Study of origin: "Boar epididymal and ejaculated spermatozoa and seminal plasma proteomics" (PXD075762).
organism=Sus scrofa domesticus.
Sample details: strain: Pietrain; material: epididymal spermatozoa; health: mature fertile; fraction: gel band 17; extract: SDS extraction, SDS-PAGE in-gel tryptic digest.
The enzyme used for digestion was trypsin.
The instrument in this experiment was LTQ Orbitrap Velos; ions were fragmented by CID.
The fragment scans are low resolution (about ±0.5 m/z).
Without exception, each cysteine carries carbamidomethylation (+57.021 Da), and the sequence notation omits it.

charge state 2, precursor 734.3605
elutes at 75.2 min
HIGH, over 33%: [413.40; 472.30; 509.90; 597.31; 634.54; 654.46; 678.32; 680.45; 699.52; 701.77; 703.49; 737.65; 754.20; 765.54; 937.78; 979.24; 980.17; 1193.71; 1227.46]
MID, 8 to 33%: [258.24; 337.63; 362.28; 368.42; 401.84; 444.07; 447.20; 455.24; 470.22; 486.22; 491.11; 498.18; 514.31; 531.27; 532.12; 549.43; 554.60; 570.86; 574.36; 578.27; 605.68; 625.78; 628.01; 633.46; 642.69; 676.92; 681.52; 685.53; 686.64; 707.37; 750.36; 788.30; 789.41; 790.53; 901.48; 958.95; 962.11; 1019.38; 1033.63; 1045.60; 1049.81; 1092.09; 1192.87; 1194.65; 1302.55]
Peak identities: 703.49 y(7), 937.78 y(9), 531.27 b(4), 678.32 b(5), 765.54 b(6), 1193.71 b(10), 258.24 y(3)-NH3, 685.53 y(7)-H2O, 514.31 b(4)-NH3
Possible sequences:
1) WSQEFSTLTLGQA: almost certain
Molecular formula: C66H98N16O22 | Theoretical neutral mass: 1466.7042 Da | Share of listed intensity explained: 21% | Measured neutral mass: 1466.706 Da | Cleavage: one end was not made by the enzyme | Residues the ladder does not order: W1-E4, T7-L10, G11-A13